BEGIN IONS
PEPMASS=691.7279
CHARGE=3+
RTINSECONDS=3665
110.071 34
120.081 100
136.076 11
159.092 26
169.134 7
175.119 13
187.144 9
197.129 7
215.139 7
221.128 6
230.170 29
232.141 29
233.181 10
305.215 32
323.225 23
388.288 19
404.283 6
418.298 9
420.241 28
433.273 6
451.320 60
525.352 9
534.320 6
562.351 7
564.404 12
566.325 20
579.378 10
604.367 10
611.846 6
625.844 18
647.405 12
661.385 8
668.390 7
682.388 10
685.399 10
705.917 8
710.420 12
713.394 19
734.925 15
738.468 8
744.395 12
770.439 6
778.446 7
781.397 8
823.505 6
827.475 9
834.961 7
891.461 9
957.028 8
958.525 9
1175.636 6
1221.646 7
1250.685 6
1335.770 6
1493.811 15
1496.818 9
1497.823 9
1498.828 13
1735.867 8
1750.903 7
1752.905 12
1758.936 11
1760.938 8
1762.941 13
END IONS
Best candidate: (tmtpro)-N(deam)GRQFLTQLMQK(tmtpro)
Certainty: 75%
Peak assignments: [(451.32, "y(1) +K(tmtpro)"), (579.38, "y(2) +Q"), (710.42, "y(3) +M"), (823.51, "y(4) +L"), (827.48, "y(11)++"), (420.24, "b(1) +(tmtpro)-N(deam)"), (1250.69, "b(8)"), (625.84, "b(8)++"), (682.39, "b(9)++ +L"), (562.35, "y(2)-NH3"), (744.40, "b(4)-NH3"), (891.46, "b(5)-NH3"), (120.08, "immonium F"), (305.22, "tag ion")]

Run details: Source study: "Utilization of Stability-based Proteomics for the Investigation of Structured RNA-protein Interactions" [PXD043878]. Sample from Homo sapiens. Sample conditions: strain: LNCaP; material: nuclear lysate. Peptides were generated by digestion with trypsin. Fragment spectra were generated by HCD and measured on Orbitrap Exploris 480.